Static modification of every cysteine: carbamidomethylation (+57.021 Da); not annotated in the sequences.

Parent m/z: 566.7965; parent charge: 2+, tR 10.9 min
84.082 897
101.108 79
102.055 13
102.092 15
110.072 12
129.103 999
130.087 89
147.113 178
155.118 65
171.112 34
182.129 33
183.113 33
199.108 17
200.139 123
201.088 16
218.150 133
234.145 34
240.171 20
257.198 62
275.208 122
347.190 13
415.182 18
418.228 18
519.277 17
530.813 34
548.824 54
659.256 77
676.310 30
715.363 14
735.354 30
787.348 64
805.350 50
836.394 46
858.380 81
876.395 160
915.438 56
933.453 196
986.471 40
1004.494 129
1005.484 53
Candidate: KKAEEEAEAK 99%
Modified residues: none | Elemental formula: C47H81N13O19 | Monoisotopic mass: 1131.5772 Da | Precursor error: +1.1 ppm | Share of listed intensity explained: 78% | Backbone bonds with an ion: 8 of 9 | Species: Homo sapiens | Observed mass: 1131.578 Da
Matched peaks: 84.082: K-NH3 immonium | 101.108: a1 | 102.055: E immonium | 129.103: y1-H2O | 130.087: y1-NH3 | 147.113: y1 | 200.139: y2-H2O | 218.150: y2 | 240.171: b2-NH3 | 257.198: b2 | 347.190: y3 | 418.228: y4 | 676.310: y6 | 715.363: b6 | 787.348: y7-H2O | 805.350: y7 | 858.380: y8-H2O | 876.395: y8 | 915.438: b8 | 986.471: b9 | 1004.494: y9

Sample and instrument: The sample under study is from Homo sapiens. Sample details: material: cell line; strain: CAOV3. The protease used was trypsin. Fragmentation used: HCD.